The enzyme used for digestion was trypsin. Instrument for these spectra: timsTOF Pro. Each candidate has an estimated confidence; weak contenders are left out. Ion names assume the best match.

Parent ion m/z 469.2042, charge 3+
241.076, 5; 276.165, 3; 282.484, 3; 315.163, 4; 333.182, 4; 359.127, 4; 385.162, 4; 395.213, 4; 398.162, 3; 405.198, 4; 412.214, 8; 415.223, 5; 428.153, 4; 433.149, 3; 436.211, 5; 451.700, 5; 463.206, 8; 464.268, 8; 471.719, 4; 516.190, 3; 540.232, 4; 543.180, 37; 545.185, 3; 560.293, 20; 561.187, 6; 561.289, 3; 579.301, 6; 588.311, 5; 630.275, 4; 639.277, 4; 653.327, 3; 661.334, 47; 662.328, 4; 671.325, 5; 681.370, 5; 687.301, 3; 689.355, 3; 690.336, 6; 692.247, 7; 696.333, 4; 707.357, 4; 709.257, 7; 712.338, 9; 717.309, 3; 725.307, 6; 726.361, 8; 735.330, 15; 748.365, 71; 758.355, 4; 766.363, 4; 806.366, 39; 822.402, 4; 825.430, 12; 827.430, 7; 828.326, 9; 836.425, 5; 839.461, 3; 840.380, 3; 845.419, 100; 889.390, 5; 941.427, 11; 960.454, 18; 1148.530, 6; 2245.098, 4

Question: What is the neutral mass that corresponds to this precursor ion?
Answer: 1404.591 Da, where the mass equals 3 times (m/z − 1.00728).

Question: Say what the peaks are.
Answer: 276.165 = y_2 +TR, 560.293 = y_4 +FH, 661.334 = y_5 +T, 748.365 = y_6 +S, 845.419 = y_7 +P, 960.454 = y_8 +D, 639.277 = y_11++ +EGM, 561.187 = b_5, 395.213 = y_3-H2O, 471.719 = y_8-H2O++, 630.275 = y_11-H2O++, 241.076 = b_2-NH3, 428.153 = b_4-H2O, 543.180 = b_5-H2O, 828.326 = b_8-H2O, 463.206 = precursor-H2O+++

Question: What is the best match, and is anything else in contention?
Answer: QEGMDPSTFHTR [0.99]

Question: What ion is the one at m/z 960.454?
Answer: The ion at m/z 960.454 is y_8, corresponding to the last 8 residues (DPSTFHTR), charge 1+.

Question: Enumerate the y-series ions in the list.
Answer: y2, y4, y5, y6, y7, y8 and y11.